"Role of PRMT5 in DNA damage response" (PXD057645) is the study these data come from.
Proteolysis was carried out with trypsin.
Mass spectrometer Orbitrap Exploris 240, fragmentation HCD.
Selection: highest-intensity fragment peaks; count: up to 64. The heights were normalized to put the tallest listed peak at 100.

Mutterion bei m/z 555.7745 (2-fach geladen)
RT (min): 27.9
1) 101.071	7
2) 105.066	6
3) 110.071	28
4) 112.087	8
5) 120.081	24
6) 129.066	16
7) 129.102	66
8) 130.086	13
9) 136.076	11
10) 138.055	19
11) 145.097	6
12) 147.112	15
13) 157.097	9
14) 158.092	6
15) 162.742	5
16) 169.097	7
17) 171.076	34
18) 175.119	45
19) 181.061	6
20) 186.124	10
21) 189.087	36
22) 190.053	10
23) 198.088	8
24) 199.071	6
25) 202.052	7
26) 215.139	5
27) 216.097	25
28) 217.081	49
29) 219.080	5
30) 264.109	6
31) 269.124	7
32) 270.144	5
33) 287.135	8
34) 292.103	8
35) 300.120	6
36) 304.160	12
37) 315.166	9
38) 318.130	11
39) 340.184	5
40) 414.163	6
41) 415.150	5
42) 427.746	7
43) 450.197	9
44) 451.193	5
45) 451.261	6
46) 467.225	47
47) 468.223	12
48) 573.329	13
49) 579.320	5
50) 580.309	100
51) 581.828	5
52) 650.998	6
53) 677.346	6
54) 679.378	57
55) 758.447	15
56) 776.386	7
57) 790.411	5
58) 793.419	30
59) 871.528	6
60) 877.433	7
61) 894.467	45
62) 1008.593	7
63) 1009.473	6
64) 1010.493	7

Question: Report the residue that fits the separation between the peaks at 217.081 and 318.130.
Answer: They sit 101.049 apart, and that matches threonine (T) (residue mass 101.048).

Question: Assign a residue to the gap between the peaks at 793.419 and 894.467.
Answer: It works out to 101.048, which fits threonine (T) (residue mass 101.048).

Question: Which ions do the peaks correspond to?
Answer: {"y1+ +R": 175.119, "y2+ +E": 304.160, "y3+ +Y": 467.225, "y4+ +L": 580.309, "y5+ +V": 679.378, "y6+ +N": 793.419, "y7+ +T": 894.467, "b2+ +TD": 217.081, "b3+ +T": 318.130, "y1-NH3+": 158.092, "y2-NH3+": 287.135, "y3-NH3+": 450.197, "y6-NH3+": 776.386, "y7-NH3+": 877.433, "b2-H2O+": 199.071, "b3-H2O+": 300.120, "b4-H2O+": 414.163, "b4-NH3+": 415.150, "a2+": 189.087, "internal-TN-H2O": 198.088, "internal-TN": 216.097, "internal-TNV": 315.166, "immonium R-NH3": 112.087, "immonium Y": 136.076}

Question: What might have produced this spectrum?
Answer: TDTNVLYER
Reliability: secure

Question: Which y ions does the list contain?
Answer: y1, y2, y3, y4, y5, y6 and y7.

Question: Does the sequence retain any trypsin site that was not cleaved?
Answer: None present.

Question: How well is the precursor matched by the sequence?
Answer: The error is -0.8 ppm, given a calculated m/z of 555.7749.